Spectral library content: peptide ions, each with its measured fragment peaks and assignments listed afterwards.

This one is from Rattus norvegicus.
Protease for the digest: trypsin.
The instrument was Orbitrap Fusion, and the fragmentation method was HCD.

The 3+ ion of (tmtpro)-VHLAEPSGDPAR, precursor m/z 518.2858
120.081 4
156.077 9
157.097 4 internal PS-CO
158.093 5 y1-NH3
169.097 4 internal PA
175.119 41 y1
185.092 4 internal PS
185.129 4 internal LA
230.171 5
257.177 10
271.175 52 b2 2+
305.215 12 tag ion
313.719 4
322.241 4
325.198 6 y3-H2O
326.182 10 y3-NH3
327.717 15 b3 2+
343.209 100 y3
357.141 11 internal PSGD
363.235 5 b4 2+
376.288 16 a1
404.283 82 b1
434.257 5
451.320 10
457.276 4
506.810 5
513.347 14 a2
515.258 4 y5
521.289 5
541.342 63 b2
602.290 10 y6
620.358 6
654.427 5 b3
674.380 8
699.343 22 y7
874.477 5
875.477 6
880.495 4
881.498 7
899.422 4 y9
Match probability: 99%

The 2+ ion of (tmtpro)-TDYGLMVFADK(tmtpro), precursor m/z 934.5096
120.081 19 imm(F)
136.076 14 imm(Y)
175.119 20
183.150 7
198.076 12
230.171 36
233.181 16
248.194 10
288.203 8
301.555 15
305.214 46 tag ion
323.225 9
388.288 22
390.210 10
392.247 18
404.283 17
406.263 14 b1
418.299 8
451.320 100 y1
521.289 53 b2
548.373 9
561.339 9
566.347 16 y2
574.344 8
604.402 9
631.374 16
637.383 7 y3
638.387 9
684.353 9 b3
722.109 19
741.375 17 b4
742.376 20
762.508 7
784.452 13 y4
826.466 11 a5
854.459 30 b5
985.497 18 b6
986.499 19 b6 isotope
1084.565 11 b7
1085.568 14 b7 isotope
Match probability: 99%

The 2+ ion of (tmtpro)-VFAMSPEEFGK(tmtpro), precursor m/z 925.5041
120.081 7 imm(F)
136.076 4
173.150 4
227.102 6 internal PE
230.170 32
232.177 5
233.180 7
248.194 5
304.230 6
305.214 56 tag ion
348.256 4
356.145 9 internal PEE
376.288 56 a1
388.288 8
404.282 100 b1
451.320 34 y1
508.341 38 y2
523.357 9 a2
551.351 55 b2
594.393 7 a3
622.388 59 b3
655.410 26 y3
722.966 5
725.433 7 a4
753.428 27 b4
766.442 4 y4-H2O
781.384 4
784.451 10 y4
812.464 5 a5
822.450 7 b5-H2O
840.460 19 b5
855.426 4
913.494 4 y5
1010.547 34 y6
1097.579 12 y7
1195.595 4 b8
1228.619 7 y8
1446.717 4 y10
1691.865 4
1693.868 5
Match probability: 99%